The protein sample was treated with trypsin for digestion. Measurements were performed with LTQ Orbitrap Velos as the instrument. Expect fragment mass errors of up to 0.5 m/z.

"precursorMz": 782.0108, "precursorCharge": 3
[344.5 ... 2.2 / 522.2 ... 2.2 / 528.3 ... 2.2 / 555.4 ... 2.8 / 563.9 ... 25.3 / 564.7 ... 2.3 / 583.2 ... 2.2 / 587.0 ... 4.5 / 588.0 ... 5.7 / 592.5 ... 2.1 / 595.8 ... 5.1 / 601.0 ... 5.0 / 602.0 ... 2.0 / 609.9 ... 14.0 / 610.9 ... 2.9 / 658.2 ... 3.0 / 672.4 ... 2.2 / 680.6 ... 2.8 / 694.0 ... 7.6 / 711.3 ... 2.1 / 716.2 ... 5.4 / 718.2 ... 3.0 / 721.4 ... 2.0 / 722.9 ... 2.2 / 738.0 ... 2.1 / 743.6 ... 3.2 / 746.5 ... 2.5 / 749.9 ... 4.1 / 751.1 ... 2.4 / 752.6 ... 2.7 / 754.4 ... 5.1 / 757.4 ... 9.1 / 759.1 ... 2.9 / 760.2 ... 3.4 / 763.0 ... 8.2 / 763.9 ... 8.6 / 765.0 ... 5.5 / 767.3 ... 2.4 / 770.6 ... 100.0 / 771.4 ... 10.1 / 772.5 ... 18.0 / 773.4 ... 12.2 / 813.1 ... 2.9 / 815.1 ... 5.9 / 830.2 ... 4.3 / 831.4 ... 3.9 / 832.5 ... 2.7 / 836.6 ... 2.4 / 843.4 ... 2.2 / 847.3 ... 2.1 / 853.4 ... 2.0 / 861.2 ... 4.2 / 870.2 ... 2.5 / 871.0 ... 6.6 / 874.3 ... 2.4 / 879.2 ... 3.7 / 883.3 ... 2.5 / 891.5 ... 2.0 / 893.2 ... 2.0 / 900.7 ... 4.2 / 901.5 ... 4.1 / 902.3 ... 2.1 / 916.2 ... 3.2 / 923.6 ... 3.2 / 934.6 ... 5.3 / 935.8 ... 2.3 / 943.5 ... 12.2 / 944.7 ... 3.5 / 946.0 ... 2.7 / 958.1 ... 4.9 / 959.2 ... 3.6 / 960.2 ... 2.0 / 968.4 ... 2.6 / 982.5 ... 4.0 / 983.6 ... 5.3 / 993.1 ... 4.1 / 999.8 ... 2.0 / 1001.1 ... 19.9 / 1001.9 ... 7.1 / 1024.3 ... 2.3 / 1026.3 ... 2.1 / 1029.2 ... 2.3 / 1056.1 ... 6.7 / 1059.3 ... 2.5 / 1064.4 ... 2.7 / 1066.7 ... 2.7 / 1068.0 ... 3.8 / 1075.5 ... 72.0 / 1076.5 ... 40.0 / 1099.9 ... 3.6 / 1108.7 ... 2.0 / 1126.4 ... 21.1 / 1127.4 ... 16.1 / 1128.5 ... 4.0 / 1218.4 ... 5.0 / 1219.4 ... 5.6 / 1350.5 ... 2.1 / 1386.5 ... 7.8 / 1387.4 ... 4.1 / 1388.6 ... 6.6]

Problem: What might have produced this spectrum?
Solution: GHC[+45.9877]DEQNKPYPQEPFFFSK
ID confidence: firm, 99%
Alternatives: none

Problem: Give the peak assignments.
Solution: y_9^2+ 563.9 | b_5 588.0 | b_10^2+ 609.9 | b_6 716.2 | y_18^3+ 763.0 | y_6 772.5 | b_7 830.2 | y_15^2+ 943.5 | b_8 958.1 | b_8 isotope 959.2 | y_16^2+ 1001.1 | y_17^2+ 1075.5 | y_9 1126.4 | y_9 isotope 1127.4 | b_10 1218.4 | y_11 1386.5 | y_11 isotope 1387.4